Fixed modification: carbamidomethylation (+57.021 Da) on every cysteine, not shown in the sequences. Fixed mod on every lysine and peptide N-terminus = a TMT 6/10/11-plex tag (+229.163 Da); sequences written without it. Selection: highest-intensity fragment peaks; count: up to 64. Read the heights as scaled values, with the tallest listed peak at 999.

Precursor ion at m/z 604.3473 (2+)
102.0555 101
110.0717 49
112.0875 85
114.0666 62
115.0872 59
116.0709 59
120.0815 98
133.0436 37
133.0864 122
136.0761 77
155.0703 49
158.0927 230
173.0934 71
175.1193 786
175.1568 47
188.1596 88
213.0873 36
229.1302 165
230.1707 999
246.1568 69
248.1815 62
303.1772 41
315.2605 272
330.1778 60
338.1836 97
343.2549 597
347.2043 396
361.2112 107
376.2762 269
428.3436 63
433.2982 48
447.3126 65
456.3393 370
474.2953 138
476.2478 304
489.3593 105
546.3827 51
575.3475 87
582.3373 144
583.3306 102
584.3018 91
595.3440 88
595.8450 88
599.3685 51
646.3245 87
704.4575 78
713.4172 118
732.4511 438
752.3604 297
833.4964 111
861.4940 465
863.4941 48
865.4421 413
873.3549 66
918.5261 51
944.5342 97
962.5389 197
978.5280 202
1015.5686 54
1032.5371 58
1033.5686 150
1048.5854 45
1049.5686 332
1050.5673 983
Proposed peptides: {"LIFEETAR": 0.99}
Modified residues: only the fixed ones
Molecular formula: C52[13C]4H91N12[15N]O16
Precursor mass error: -0.9 ppm
Intensity explained: 62%
Cleavages seen: 6 of 7
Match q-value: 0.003
Source protein: Mitogen-activated protein kinase 1 (Mapk1, P63085)
Taxon: Mus musculus
Precursor neutral mass: 1206.680 Da
Peptide ends: one end was not made by the enzyme
Labelled peaks: 102.06 is immonium E | 112.09 is immonium R-NH3 | 120.08 is immonium F | 158.09 is y1-NH3 | 173.09 is int TA | 175.12 is y1 | 229.13 is y2-NH3 | 230.17 is cleaved tag | 246.16 is y2 | 315.26 is a1 | 330.18 is y3-NH3 | 343.25 is b1 | 347.20 is y3 | 428.34 is a2 | 456.34 is b2 | 476.25 is y4 | 595.34 is precursor-H2O^2 | 595.85 is precursor-H2O^2+i | 704.46 is a4 | 732.45 is b4 | 752.36 is y6 | 833.50 is a5 | 861.49 is b5 | 865.44 is y7 | 944.53 is b6-H2O | 962.54 is b6 | 1015.57 is b7-H2O

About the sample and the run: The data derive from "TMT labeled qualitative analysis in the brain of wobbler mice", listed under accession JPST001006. Sample organism: Mus musculus. Brain proteins digested, TMT-labelled, pooled, high-pH reversed-phase fractionated; LC-MS/MS on Q Exactive. Sample details: material: brain; tmt mix: wobbler and wild type; fraction: 12. The peptides come from proteins digested with trypsin. Source instrument: Q Exactive.